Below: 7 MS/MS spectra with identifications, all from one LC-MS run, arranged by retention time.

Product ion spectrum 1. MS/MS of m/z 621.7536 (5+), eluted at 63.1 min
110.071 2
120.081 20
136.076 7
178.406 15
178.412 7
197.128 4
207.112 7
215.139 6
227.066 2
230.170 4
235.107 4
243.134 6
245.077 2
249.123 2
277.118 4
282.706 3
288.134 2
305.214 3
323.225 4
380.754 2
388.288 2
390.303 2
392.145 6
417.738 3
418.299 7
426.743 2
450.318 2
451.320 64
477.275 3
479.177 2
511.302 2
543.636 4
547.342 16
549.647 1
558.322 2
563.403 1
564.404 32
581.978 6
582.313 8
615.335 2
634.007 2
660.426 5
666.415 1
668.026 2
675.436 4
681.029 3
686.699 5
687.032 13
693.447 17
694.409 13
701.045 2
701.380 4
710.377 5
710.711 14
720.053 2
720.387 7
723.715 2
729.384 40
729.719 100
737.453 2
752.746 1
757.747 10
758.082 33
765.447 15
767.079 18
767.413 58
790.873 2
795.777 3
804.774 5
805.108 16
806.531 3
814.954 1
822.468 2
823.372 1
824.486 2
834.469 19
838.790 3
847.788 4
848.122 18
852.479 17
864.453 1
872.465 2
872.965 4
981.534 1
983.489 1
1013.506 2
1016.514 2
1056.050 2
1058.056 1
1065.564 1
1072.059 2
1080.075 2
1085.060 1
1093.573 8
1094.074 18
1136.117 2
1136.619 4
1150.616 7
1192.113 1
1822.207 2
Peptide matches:
1. [TMTpro]-IVSRPEELREDDVGTGAGLLEIK[TMTpro]	confident
PTMs: a TMTpro tag on the N-terminus and a TMTpro tag on K23 | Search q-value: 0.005 | Source protein: T-complex protein 1 subunit gamma (CCT3, P49368) | Order not shown by the fragments: V2-R4, P5-E7, L8-D11, V13-G14, T15-G16
Ion assignments: 282.706 -> y2(2+), 305.214 -> tag ion, 380.754 -> b4(2+), 390.303 -> a1, 418.299 -> b1, 451.320 -> y1, 543.636 -> b11(3+), 558.322 -> b7(2+), 564.404 -> y2, 581.978 -> b12(3+), 582.313 -> b12(3+) isotope, 634.007 -> b14(3+), 675.436 -> y3-H2O, 686.699 -> b16(3+), 693.447 -> y3, 710.377 -> b17(3+), 729.384 -> b18(3+), 729.719 -> b18(3+) isotope, 767.079 -> b19(3+), 804.774 -> b20(3+), 806.531 -> y4, 814.954 -> b11(2+), 847.788 -> b21(3+), 872.465 -> b12(2+), 1056.050 -> b17-H2O(2+), 1085.060 -> b18-NH3(2+), 1093.573 -> b18(2+), 1094.074 -> b18(2+) isotope

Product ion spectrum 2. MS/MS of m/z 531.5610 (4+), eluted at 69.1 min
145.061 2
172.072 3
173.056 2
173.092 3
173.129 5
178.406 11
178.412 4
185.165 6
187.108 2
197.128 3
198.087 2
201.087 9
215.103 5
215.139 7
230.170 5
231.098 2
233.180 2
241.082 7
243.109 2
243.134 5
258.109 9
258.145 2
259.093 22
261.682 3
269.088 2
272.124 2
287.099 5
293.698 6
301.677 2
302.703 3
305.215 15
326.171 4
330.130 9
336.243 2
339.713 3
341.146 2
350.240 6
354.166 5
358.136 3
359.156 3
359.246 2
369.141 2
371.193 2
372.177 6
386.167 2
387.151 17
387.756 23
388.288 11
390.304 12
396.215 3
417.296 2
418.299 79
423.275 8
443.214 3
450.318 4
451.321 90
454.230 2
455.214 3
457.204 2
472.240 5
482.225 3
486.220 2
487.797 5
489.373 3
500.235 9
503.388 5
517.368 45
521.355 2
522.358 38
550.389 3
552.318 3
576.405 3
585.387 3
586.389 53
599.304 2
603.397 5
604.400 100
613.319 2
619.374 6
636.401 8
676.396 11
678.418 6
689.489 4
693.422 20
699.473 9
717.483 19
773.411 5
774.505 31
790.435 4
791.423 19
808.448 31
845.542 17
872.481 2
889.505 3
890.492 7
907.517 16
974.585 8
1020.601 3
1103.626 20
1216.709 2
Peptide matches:
1. [TMTpro]-LVSIGAEEIVDGNAK[TMTpro]	confident
PTMs: a TMTpro tag on the N-terminus and a TMTpro tag on K15 | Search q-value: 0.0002 | Source protein: Alpha-actinin-4 (ACTN4, O43707) | Order not shown by the fragments: none
Ion assignments: 145.061 -> internal DG-CO, 172.072 -> internal GN, 173.056 -> internal DG, 173.092 -> internal AE-CO, 187.108 -> internal VS, 201.087 -> internal AE, 215.103 -> internal VD, 215.139 -> internal EI-CO, 231.098 -> internal EE-CO, 241.082 -> internal EE-H2O, 243.109 -> internal GNA, 243.134 -> internal EI, 258.109 -> internal GAE, 258.145 -> internal SIG, 259.093 -> internal EE, 261.682 -> y2(2+), 272.124 -> internal VDG, 287.099 -> internal DGN, 305.215 -> tag ion, 330.130 -> internal AEE, 354.166 -> internal EEI-H2O, 358.136 -> internal DGNA, 371.193 -> internal IGAE, 372.177 -> internal EEI, 386.167 -> internal VDGN, 387.151 -> internal GAEE, 390.304 -> a1, 396.215 -> y5-NH3(2+), 418.299 -> b1, 443.214 -> internal AEEI, 451.321 -> y1, 489.373 -> a2, 517.368 -> b2, 522.358 -> y2, 576.405 -> a3, 586.389 -> b3-H2O, 604.400 -> b3, 619.374 -> y3-NH3, 636.401 -> y3, 676.396 -> y4-NH3, 689.489 -> a4, 693.422 -> y4, 699.473 -> b4-H2O, 717.483 -> b4, 774.505 -> b5, 790.435 -> y5-H2O, 791.423 -> y5-NH3, 808.448 -> y5, 845.542 -> b6, 889.505 -> y6-H2O, 890.492 -> y6-NH3, 907.517 -> y6, 974.585 -> b7, 1020.601 -> y7, 1103.626 -> b8, 1216.709 -> b9

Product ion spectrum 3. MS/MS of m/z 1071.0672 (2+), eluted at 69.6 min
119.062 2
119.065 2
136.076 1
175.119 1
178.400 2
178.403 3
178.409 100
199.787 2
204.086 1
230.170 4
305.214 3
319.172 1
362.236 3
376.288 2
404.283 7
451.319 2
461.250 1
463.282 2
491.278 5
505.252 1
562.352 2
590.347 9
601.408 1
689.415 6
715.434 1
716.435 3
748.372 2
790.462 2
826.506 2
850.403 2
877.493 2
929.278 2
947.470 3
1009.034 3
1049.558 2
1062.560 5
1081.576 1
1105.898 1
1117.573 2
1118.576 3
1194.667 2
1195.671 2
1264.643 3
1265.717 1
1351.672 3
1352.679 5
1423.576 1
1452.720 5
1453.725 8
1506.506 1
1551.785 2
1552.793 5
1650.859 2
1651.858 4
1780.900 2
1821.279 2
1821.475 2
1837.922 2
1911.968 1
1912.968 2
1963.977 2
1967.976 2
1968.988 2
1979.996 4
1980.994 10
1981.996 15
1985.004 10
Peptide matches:
1. [TMTpro]-GEVVTSFGLAQGVSWSGR	confident
PTMs: a TMTpro tag on the N-terminus | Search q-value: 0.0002 | Source protein: DNA polymerase alpha subunit B (POLA2, Q14181) | Order not shown by the fragments: A10-Q11, G12-S14, S16-G17
Ion assignments: 175.119 -> y1, 305.214 -> tag ion, 319.172 -> y3, 362.236 -> b1, 463.282 -> a2, 491.278 -> b2, 505.252 -> y4, 562.352 -> a3, 590.347 -> b3, 689.415 -> b4, 748.372 -> y7, 790.462 -> b5, 877.493 -> b6, 947.470 -> y9, 1062.560 -> precursor-NH3(2+), 1081.576 -> b8, 1117.573 -> y11, 1194.667 -> b9, 1195.671 -> b9 isotope, 1264.643 -> y12, 1351.672 -> y13, 1352.679 -> y13 isotope, 1452.720 -> y14, 1453.725 -> y14 isotope, 1551.785 -> y15, 1650.859 -> y16

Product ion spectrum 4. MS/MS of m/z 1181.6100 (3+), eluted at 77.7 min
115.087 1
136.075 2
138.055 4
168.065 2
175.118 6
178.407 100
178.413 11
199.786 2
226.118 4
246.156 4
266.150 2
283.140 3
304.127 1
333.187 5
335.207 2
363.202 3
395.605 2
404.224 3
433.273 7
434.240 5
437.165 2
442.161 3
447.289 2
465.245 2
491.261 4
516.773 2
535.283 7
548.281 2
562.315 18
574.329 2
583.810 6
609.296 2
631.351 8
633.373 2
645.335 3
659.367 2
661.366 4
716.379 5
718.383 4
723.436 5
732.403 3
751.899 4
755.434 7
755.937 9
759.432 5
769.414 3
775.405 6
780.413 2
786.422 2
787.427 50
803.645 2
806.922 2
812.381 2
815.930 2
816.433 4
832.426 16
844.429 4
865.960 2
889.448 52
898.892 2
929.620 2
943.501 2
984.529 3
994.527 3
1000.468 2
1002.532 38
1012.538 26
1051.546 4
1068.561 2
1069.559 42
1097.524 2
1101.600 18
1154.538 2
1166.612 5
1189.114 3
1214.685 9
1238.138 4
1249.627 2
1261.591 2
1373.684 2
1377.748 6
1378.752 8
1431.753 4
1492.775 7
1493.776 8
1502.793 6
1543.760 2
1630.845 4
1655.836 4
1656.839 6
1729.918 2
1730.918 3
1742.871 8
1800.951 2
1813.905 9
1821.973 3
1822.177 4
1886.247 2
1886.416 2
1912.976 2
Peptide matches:
1. [TMTpro]-QEPQPQGPPPAAGAVASYDYLVIGGGSGGLASAR	confident
PTMs: a TMTpro tag on the N-terminus | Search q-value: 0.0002 | Source protein: Glutathione reductase, mitochondrial (GSR, P00390) | Order not shown by the fragments: P5-Q6, P9-A11, G13-A14, G29-L30
Ion assignments: 136.075 -> imm. Y, 175.118 -> y1, 226.118 -> internal PQ, 246.156 -> y2, 266.150 -> internal PPA, 283.140 -> internal PQG, 333.187 -> y3, 363.202 -> internal PPPA, 404.224 -> y4, 433.273 -> b1, 434.240 -> internal PPPAA, 437.165 -> internal ASYD, 442.161 -> internal YDY, 465.245 -> internal PPAAGA, 491.261 -> internal PPPAAG, 562.315 -> b2, 574.329 -> y6, 631.351 -> y7, 659.367 -> b3, 718.383 -> y8, 759.432 -> a4, 769.414 -> b4-H2O, 775.405 -> y9, 787.427 -> b4, 832.426 -> y10, 889.448 -> y11, 984.529 -> y12-H2O, 994.527 -> b6-H2O, 1002.532 -> y12, 1012.538 -> b6, 1051.546 -> b7-H2O, 1069.559 -> b7, 1101.600 -> y13, 1166.612 -> b8, 1189.114 -> y26(2+), 1214.685 -> y14, 1377.748 -> y15, 1378.752 -> y15 isotope, 1431.753 -> b11, 1492.775 -> y16, 1493.776 -> y16 isotope, 1502.793 -> b12, 1630.845 -> b14, 1655.836 -> y17, 1656.839 -> y17 isotope, 1729.918 -> b15, 1730.918 -> b15 isotope, 1742.871 -> y18, 1800.951 -> b16, 1813.905 -> y19, 1912.976 -> y20

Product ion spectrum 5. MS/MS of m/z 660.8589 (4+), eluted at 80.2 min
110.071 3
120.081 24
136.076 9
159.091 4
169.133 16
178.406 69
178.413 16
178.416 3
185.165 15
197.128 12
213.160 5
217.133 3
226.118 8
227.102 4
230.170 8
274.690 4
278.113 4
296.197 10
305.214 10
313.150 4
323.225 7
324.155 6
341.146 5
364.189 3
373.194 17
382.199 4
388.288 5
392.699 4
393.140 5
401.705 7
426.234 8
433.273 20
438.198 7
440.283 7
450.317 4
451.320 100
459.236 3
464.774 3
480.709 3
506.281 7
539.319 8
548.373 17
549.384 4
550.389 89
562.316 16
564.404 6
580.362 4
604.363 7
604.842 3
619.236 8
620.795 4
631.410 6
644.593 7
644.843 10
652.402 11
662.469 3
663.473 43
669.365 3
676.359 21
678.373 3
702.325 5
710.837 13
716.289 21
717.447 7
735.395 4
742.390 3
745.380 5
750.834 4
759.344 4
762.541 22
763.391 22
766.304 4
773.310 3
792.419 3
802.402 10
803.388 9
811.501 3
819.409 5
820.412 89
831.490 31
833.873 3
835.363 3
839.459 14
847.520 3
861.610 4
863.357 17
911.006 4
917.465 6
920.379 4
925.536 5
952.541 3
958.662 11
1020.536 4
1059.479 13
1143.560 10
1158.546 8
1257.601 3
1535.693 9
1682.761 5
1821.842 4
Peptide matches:
1. [TMTpro]-QENSGPPENYDFPVVIVK[TMTpro]	confident
PTMs: a TMTpro tag on the N-terminus and a TMTpro tag on K18 | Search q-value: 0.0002 | Source protein: Transcription intermediary factor 1-alpha (TRIM24, O15164) | Order not shown by the fragments: P7-E8, Y10-D11
Ion assignments: 120.081 -> imm. F, 136.076 -> imm. Y, 169.133 -> internal PV-CO, 185.165 -> internal VI-CO, 197.128 -> internal PV, 213.160 -> internal VI, 227.102 -> internal PE, 278.113 -> internal NY, 296.197 -> internal PVV, 305.214 -> tag ion, 324.155 -> internal PPE, 341.146 -> internal PEN, 393.140 -> internal NYD, 433.273 -> b1, 438.198 -> internal PPEN, 451.320 -> y1, 550.389 -> y2, 562.316 -> b2, 619.236 -> internal PENYD, 663.473 -> y3, 676.359 -> b3, 716.289 -> internal PPENYD, 735.395 -> a4, 745.380 -> b4-H2O, 762.541 -> y4, 763.391 -> b4, 766.304 -> internal PENYDF, 792.419 -> a5, 802.402 -> b5-H2O, 803.388 -> b5-NH3, 820.412 -> b5, 861.610 -> y5, 911.006 -> y13(2+), 917.465 -> b6, 958.662 -> y6, 1143.560 -> b8, 1257.601 -> b9, 1535.693 -> b11, 1682.761 -> b12

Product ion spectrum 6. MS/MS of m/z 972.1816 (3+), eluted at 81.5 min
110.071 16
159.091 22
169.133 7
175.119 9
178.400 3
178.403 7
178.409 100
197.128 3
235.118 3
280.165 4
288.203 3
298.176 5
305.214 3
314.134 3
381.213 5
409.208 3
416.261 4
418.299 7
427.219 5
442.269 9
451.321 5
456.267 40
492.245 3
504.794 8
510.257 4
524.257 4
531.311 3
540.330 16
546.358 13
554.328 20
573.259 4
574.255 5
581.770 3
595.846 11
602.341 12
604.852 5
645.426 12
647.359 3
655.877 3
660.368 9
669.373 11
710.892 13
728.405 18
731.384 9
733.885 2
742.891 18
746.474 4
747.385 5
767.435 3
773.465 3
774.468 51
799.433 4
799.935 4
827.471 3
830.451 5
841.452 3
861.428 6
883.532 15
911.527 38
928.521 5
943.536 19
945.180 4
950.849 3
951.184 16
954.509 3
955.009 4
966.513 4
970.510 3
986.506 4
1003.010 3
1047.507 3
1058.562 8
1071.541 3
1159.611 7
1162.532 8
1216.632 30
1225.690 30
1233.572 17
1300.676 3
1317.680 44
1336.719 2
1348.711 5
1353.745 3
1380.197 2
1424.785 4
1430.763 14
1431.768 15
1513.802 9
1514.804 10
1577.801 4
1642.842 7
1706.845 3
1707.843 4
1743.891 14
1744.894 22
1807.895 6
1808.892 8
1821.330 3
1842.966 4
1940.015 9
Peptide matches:
1. [TMTpro]-LQVEHPVTEM[Oxidation]ITGTDLVEWQLR	confident
PTMs: a TMTpro tag on the N-terminus and oxidation on M10 | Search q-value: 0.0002 | Source protein: Methylcrotonoyl-CoA carboxylase subunit alpha, mitochondrial (MCCC1, Q96RQ3) | Order not shown by the fragments: none
Ion assignments: 110.071 -> imm. H, 159.091 -> imm. W, 169.133 -> internal PV-CO, 175.119 -> y1, 197.128 -> internal PV, 235.118 -> internal HP, 280.165 -> internal PVT-H2O, 288.203 -> y2, 298.176 -> internal PVT, 305.214 -> tag ion, 416.261 -> y3, 418.299 -> b1, 427.219 -> internal PVTE, 456.267 -> b5(2+), 504.794 -> b6(2+), 546.358 -> b2, 554.328 -> b7(2+), 574.255 -> internal PVTEM[Oxidation], 595.846 -> b8-H2O(2+), 602.341 -> y4, 604.852 -> b8(2+), 645.426 -> b3, 660.368 -> b9-H2O(2+), 669.373 -> b9(2+), 731.384 -> y5, 733.885 -> b10-H2O(2+), 742.891 -> b10(2+), 746.474 -> a4, 774.468 -> b4, 799.433 -> b11(2+), 799.935 -> b11(2+) isotope, 830.451 -> y6, 883.532 -> a5, 911.527 -> b5, 943.536 -> y7, 950.849 -> precursor-CH4SO(3+), 966.513 -> precursor-NH3(3+), 986.506 -> b15(2+), 1058.562 -> y8, 1159.611 -> y9, 1216.632 -> y10, 1317.680 -> y11, 1430.763 -> y12, 1431.768 -> y12 isotope, 1513.802 -> y13-CH4SO, 1514.804 -> y13-CH4SO isotope, 1577.801 -> y13, 1642.842 -> y14-CH4SO, 1706.845 -> y14, 1707.843 -> y14 isotope, 1743.891 -> y15-CH4SO, 1744.894 -> y15-CH4SO isotope, 1807.895 -> y15, 1808.892 -> y15 isotope, 1842.966 -> y16-CH4SO, 1940.015 -> y17-CH4SO

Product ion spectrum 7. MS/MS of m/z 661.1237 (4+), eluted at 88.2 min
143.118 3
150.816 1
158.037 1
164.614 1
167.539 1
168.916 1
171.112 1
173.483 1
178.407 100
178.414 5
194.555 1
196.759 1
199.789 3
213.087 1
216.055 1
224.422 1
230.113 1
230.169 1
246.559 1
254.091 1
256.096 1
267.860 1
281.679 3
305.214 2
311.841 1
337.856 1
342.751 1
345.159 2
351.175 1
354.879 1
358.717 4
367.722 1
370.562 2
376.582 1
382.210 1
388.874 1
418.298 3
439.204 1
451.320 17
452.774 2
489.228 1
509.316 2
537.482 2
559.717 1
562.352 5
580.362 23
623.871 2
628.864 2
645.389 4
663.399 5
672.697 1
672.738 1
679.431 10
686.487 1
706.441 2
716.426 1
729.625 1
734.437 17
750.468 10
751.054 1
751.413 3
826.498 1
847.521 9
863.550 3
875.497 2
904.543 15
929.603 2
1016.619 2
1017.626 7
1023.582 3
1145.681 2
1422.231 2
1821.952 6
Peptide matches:
1. [TMTpro]-LGSTAIGIQTSEGVC[Carbamidomethyl]LAVEK[TMTpro]	confident
PTMs: a TMTpro tag on the N-terminus, carbamidomethylation on C15 and a TMTpro tag on K20 | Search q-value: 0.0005 | Source protein: Proteasome subunit alpha type-5 (PSMA5, P28066) | Order not shown by the fragments: G2-S3, T10-V14
Ion assignments: 143.118 -> internal IG-CO, 171.112 -> internal IG, 230.113 -> internal QT, 281.679 -> y2-H2O(2+), 305.214 -> tag ion, 345.159 -> internal C[Carbamidomethyl]LA, 418.298 -> b1, 451.320 -> y1, 562.352 -> b3, 580.362 -> y2, 645.389 -> b4-H2O, 663.399 -> b4, 679.431 -> y3, 706.441 -> a5, 716.426 -> b5-H2O, 734.437 -> b5, 750.468 -> y4, 847.521 -> b6, 863.550 -> y5, 904.543 -> b7, 1017.626 -> b8, 1023.582 -> y6, 1145.681 -> b9

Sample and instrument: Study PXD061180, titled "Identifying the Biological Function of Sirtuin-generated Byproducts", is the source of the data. Species sampled: Homo sapiens. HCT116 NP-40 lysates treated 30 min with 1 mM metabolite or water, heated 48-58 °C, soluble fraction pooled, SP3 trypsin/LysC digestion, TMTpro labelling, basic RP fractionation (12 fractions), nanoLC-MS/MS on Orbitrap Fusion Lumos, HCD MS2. Experimental condition: strain: HCT116; material: cell lysate; extract: soluble fraction after 48-58 °C heat gradient; multiplexed treatments: water control, O-acetyl-ADP-ribose, ADP-ribose, nicotinamide, NAD, AMP (1 mM each). The peptides come from proteins digested with trypsin. Acquisition: HCD on Orbitrap Fusion Lumos.